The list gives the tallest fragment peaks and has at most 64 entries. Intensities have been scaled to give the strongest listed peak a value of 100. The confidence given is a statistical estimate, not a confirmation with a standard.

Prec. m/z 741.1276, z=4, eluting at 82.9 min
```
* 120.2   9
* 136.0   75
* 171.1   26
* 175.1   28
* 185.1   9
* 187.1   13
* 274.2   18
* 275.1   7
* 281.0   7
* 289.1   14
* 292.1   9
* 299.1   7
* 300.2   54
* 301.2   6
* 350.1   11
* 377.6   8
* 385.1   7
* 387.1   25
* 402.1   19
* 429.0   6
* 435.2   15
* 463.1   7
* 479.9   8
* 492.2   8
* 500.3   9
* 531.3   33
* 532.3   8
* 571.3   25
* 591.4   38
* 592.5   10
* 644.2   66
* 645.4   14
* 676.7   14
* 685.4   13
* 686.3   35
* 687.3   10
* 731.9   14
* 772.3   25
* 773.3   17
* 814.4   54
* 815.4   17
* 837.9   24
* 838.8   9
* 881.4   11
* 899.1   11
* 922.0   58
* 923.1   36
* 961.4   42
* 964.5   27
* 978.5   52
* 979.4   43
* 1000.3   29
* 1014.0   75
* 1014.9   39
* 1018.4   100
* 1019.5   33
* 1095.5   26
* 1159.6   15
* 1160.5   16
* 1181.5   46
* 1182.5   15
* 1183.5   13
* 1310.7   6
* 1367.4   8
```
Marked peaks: 175.1: y1; 289.1: y2; 402.1: y3; 531.3: y4; 644.2: y5; 772.3: y6; 463.1: b4; 837.9: b13(2+); 591.4: b14(3+); 922.0: b15(2+); 978.5: b16(2+); 1014.0: b17(2+); 1095.5: b18(2+); 1159.6: b19(2+); 385.1: y3-NH3; 435.2: a4; 120.2: immonium F; 136.0: immonium Y; 532.3: y4 iso1; 645.4: y5 iso1
Hits:
- DEFAEDRIYRHLEPALAYQLELNR (confidence 0.99)
Mods: none | Chemical formula: C132H201N37O41 | Calculated mass: 2960.4781 Da | Precursor mass error: +1.1 ppm | Share of listed intensity explained: 40% | Backbone bonds with an ion: 12 of 23 | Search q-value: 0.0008 | From protein: acetyl-CoA carboxylase (LOC108715603, A0A1L8HZX3) | Precursor neutral mass: 2960.481 Da

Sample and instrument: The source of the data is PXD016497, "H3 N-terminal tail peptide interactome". Species of origin: Xenopus laevis. Sample conditions: material: egg extract; extract: biotinylated H3.3 N-terminal tail peptide pull-down, streptavidin beads. Enzyme used for proteolysis: trypsin. Instrument = Orbitrap Fusion; fragmentation = HCD. Fragment tolerance: 0.5 m/z.